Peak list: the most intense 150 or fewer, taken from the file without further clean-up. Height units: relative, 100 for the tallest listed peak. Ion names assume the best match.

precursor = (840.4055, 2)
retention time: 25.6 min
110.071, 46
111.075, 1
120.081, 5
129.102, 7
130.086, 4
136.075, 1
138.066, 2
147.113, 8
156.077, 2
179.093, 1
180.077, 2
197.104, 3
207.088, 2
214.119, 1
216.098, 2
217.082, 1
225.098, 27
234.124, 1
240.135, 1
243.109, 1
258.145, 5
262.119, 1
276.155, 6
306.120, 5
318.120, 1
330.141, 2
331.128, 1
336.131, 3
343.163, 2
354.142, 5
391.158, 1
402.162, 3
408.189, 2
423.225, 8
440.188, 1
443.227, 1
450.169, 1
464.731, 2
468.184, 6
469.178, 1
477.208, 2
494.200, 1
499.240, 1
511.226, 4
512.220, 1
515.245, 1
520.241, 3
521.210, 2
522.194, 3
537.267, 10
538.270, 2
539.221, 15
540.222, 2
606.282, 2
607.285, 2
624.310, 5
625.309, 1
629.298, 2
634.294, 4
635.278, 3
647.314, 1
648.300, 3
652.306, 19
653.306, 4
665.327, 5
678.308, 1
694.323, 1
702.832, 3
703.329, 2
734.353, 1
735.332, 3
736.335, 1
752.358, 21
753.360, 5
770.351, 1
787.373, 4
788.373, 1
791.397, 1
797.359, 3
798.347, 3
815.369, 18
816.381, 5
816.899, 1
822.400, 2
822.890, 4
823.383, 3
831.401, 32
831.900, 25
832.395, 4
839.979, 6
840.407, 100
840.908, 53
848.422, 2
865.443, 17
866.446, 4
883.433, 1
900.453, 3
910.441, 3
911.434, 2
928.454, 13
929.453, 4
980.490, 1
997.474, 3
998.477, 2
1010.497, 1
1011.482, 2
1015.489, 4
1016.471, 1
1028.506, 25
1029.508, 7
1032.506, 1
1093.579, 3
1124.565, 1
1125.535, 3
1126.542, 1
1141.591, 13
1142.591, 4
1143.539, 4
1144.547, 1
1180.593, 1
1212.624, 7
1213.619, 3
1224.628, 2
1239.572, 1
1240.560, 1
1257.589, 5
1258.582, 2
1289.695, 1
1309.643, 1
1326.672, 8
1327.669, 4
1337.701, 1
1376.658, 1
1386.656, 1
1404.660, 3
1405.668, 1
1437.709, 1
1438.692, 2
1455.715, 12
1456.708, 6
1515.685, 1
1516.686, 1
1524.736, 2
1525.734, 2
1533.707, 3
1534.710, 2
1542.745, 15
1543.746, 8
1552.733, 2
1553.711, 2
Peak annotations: y_1 +K (147.113) | y_2 +E (276.155) | y_3 +F (423.225) | y_4 +N (537.267) | y_5 +Q (665.327) | y_6 +S (752.358) | y_7 +L (865.443) | y_8 +Y (1028.506) | y_9 +L (1141.591) | y_10 +A (1212.624) | y_11 +N (1326.672) | y_12 +E (1455.715) | y_13 +S (1542.745) | b_2 +HS (225.098) | b_3 +E (354.142) | b_4 +N (468.184) | b_5 +A (539.221) | b_6 +L (652.306) | b_7 +Y (815.369) | b_7^2+ (408.189) | b_8 +L (928.454) | b_8^2+ (464.731) | b_9 +S (1015.489) | b_10 +Q (1143.539) | b_11 +N (1257.589) | b_11^2+ (629.298) | b_12 +F (1404.660) | b_12^2+ (702.832) | b_13 +E (1533.707) | y_1-H2O (129.102) | y_1-NH3 (130.086) | y_2-H2O (258.145) | y_4-NH3 (520.241) | y_5-H2O (647.314) | y_5-NH3 (648.300) | y_6-H2O (734.353) | y_6-NH3 (735.332) | y_7-NH3 (848.422) | y_8-H2O (1010.497) | y_8-NH3 (1011.482) | y_9-NH3 (1124.565) | y_11-NH3 (1309.643) | y_12-H2O (1437.709) | y_12-NH3 (1438.692) | y_13-H2O (1524.736) | b_2-H2O (207.088) | b_3-H2O (336.131) | b_4-H2O (450.169) | b_5-H2O (521.210) | b_5-NH3 (522.194) | b_6-H2O (634.294) | b_6-NH3 (635.278) | b_7-H2O (797.359) | b_7-NH3 (798.347) | b_8-H2O (910.441) | b_9-H2O (997.474) | b_9-H2O^2+ (499.240) | b_10-H2O (1125.535) | b_11-H2O (1239.572) | b_11-NH3 (1240.560) | b_12-H2O (1386.656) | b_12-NH3^2+ (694.323) | b_13-H2O (1515.685) | b_13-NH3 (1516.686) | a_2 (197.104) | a_4 (440.188) | a_5 (511.226) | a_6 (624.310) | a_7 (787.373) | a_12 (1376.658) | p-H2O^2+ (831.401) | p^2+ (840.407) | internal SQ (216.098) | internal SE (217.082) | internal NF-CO (234.124) | internal QN (243.109) | internal NF (262.119) | internal SQN (330.141) | internal SEN (331.128) | internal SENA (402.162) | internal LSQN (443.227) | internal SQNF (477.208) | immonium H (110.071) | immonium F (120.081) | immonium Y (136.075) | immonium H 13C (111.075) | y_4 13C (538.270) | b_5 13C (540.222) | a_6 13C (625.309) | b_6 13C (653.306) | b_12^2+ 13C (703.329) | y_6-NH3 13C (736.335) | y_6 13C (753.360) | a_7 13C (788.373) | p-H2O^2+ 13C (831.900) | p-H2O^2+ 13C2 (832.395) | p^2+ 13C (840.908) | y_7 13C (866.446) | b_8 13C (929.453) | b_9-H2O 13C (998.477) | y_8 13C (1029.508) | b_10-H2O 13C (1126.542) | y_9 13C (1142.591) | b_10 13C (1144.547) | y_10 13C (1213.619) | b_11 13C (1258.582) | y_11 13C (1327.669) | b_12 13C (1405.668) | y_12 13C (1456.708) | y_13-H2O 13C (1525.734) | b_13 13C (1534.710) | y_13 13C (1543.746)
Possible peptides:
  HSENALYLSQNFEK, 0.99
Elemental formula: C74H110N20O25 | Theoretical neutral mass: 1678.7951 Da | Precursor error: +0.8 ppm | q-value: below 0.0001 | Protein match: Cystathionine gamma-lyase (Celly_3025, F0RCW0) | Position in protein: 264-277 | Protein's organism: Cellulophaga lytica | Residues the ladder does not order: none

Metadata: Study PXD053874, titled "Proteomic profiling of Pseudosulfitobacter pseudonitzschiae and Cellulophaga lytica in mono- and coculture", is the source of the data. Species listed for the study: Cellulophaga lytica and Pseudosulfitobacter pseudonitzschiae. The digest was prepared with trypsin. Recorded with HCD fragmentation (instrument: Orbitrap Exploris 480).